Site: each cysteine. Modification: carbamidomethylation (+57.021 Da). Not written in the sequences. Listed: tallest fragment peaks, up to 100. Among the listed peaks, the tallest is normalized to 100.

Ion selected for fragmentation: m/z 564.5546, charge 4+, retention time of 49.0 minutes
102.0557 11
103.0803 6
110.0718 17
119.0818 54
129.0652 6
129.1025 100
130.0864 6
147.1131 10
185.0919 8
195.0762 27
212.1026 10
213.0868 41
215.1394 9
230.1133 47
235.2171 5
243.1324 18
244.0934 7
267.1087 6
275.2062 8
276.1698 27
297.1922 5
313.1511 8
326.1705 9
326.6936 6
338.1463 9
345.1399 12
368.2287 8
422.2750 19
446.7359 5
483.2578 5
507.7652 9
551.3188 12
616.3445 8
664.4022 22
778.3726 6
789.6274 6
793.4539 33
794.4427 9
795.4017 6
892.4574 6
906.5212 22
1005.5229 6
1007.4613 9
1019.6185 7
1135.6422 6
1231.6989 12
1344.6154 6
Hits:
1. TQDPAKAPNTPDILEIEFKK - firm, 99%
Modified residues: none
Elemental formula: C101H163N25O33
Monoisotopic mass: 2254.1845 Da
Error: +2.1 ppm
Share of listed intensity explained: 69%
Cleavages seen: 11 of 19
Protein's organism: Homo sapiens
Precursor neutral mass: 2254.189 Da
Residues whose order the peaks leave open: T1-Q2, P4-T10, P11-D12
Marked peaks: [(102.0557, "imm(E)"), (129.1025, "y1-H2O"), (130.0864, "y1-NH3"), (147.1131, "y1"), (212.1026, "b2-H2O"), (213.0868, "b2-NH3"), (215.1394, "LE-CO internal"), (230.1133, "b2"), (243.1324, "LE internal"), (244.0934, "QD internal"), (275.2062, "y2"), (276.1698, "FK internal"), (297.1922, "PAK internal"), (313.1511, "PNT internal"), (326.1705, "PDI internal"), (345.1399, "b3"), (368.2287, "PAKA internal"), (422.2750, "y3"), (551.3188, "y4"), (616.3445, "y10²⁺"), (664.4022, "y5"), (793.4539, "y6"), (906.5212, "y7"), (1007.4613, "b10-NH3"), (1019.6185, "y8"), (1231.6989, "y10")]

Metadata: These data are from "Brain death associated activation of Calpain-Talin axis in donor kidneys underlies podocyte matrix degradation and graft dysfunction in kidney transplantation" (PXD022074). The sample was obtained from Homo sapiens. The sample: run type: fraction series; material: kidney cortex biopsy, pooled; fraction: gel slice 14. The peptides come from proteins digested with trypsin. MS used: Q Exactive HF.